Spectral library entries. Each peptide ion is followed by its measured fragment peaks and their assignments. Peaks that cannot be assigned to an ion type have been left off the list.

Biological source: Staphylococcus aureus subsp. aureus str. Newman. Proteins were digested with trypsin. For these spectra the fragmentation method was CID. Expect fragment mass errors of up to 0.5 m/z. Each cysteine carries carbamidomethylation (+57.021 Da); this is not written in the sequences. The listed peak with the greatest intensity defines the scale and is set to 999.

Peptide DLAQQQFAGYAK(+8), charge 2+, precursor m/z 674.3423
- 560.29, 999 "y10++"
- 920.55, 825 "y8"
- 446.28, 646 "y4"
- 792.50, 488 "y7"
- 664.52, 443 "y6"
- 1122.55, 300 "b10"
- 902.46, 295 "b8"
- 1048.60, 278 "y9"
- 517.31, 271 "y5"
- 1119.63, 253 "y10"
- 556.35, 169 "b5"
- 1193.65, 168 "b11"
- 831.38, 146 "b7"
- 201.06, 120 "a2"
- 959.53, 114 "b9"
- 389.22, 104 "y3"
- 300.17, 102 "b3"
- 903.44, 100 "b8 isotope"
- 226.20, 98 "y2"
- 229.12, 86 "b2"
- 885.49, 82 "b8-NH3"
- 371.28, 72 "y3-H2O"
- 1031.70, 71 "y9-NH3"
- 814.44, 64 "b7-NH3"
- 775.52, 57 "y7-NH3"
- 884.47, 57 "b8-H2O"
- 1104.52, 56 "b10-H2O"
- 684.42, 53 "b6"
Reliability: very high, 99%

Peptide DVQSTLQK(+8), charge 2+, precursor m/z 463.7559
- 712.45, 999 "y6"
- 584.41, 630 "y5"
- 356.70, 501 "y6++"
- 454.64, 344 "precursor-H2O++"
- 187.10, 304 "a2"
- 215.03, 260 "b2"
- 347.79, 227 "y6-H2O++"
- 772.46, 196 "b7"
- 343.16, 153 "b3"
- 155.07, 96 "y1"
- 497.38, 93 "y4"
- 695.47, 77 "y6-NH3"
- 626.35, 65 "b6-H2O"
- 694.47, 53 "y6-H2O"
- 396.38, 51 "y3"
- 644.42, 47 "b6"
- 283.23, 39 "y2"
- 513.20, 38 "b5-H2O"
- 430.26, 35 "b4"
- 406.31, 34 "y7++"
- 325.19, 33 "b3-H2O"
- 754.46, 32 "b7-H2O"
- 137.07, 24 "y1-H2O"
- 773.42, 19 "b7 isotope"
- 531.30, 17 "b5"
Reliability: very high, 99%

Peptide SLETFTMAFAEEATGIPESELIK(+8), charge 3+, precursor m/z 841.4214
- 823.49, 999 "y7"
- 806.48, 397 "y7-NH3"
- 1152.72, 337 "y21-H2O++"
- 824.58, 272 "y7 isotope"
- 821.59, 250 "y15++"
- 922.52, 192 "y17++"
- 1028.66, 180 "b9"
- 973.24, 178 "y18++"
- 1161.53, 145 "y21++"
- 1184.75, 136 "b22++"
- 993.46, 129 "y9"
- 748.23, 123 "y14++"
- 712.49, 119 "y13++"
- 679.51, 115 "b12++ or b6"
- 807.62, 113 "y7-NH3 isotope"
- 597.57, 113 "y5"
Reliability: very high, 99%